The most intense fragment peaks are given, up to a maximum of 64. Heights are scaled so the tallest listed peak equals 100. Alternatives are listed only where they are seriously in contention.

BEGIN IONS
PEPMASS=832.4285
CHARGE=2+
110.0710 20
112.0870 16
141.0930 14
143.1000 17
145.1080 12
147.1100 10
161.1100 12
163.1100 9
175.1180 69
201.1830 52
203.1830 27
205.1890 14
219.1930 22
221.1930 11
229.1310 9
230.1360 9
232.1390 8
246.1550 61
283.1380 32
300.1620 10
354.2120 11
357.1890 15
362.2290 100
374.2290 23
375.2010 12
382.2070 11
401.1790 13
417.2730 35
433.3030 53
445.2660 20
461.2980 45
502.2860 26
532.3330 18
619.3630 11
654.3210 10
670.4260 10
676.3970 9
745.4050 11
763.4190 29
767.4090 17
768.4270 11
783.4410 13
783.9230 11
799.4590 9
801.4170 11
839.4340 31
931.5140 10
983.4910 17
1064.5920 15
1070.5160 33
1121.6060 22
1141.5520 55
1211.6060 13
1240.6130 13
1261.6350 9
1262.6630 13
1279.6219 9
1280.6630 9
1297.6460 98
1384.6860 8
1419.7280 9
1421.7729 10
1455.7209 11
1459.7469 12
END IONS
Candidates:
- [iTRAQ8plex]-S[Phospho]AGPVTPTTHVGR (confidence 90%)
Modified residues: an iTRAQ 8-plex tag on the N-terminus and phosphorylation on S1 | Chemical formula: C61[13C]7H115N21[15N]O24P | Calculated monoisotopic mass: 1662.8397 Da | Share of listed intensity explained: 18% | Backbone bonds with an ion: 5 of 12 | Protein match: DUF6824 domain-containing protein (PTTT1_LOCUS32229, A0A8J9S9T7) | Measured neutral mass: 1662.842 Da
Interpreted peaks: 175.12: y1, 232.14: y2, 767.41: y7, 1064.59: y10, 1121.61: y11, 375.20: y7-H2O^2, 445.27: b2-H3PO4, 502.29: b3-H3PO4, 799.46: b6-H3PO4, 783.44: precursor-H3PO4^2, 110.07: imm. H, 112.09: imm. R-NH3

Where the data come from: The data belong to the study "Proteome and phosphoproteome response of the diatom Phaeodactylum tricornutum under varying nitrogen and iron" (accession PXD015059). Material from Phaeodactylum tricornutum was analysed. The sample: material: cells. Proteins were digested with trypsin. Tandem mass spectra were obtained on LTQ Orbitrap Velos.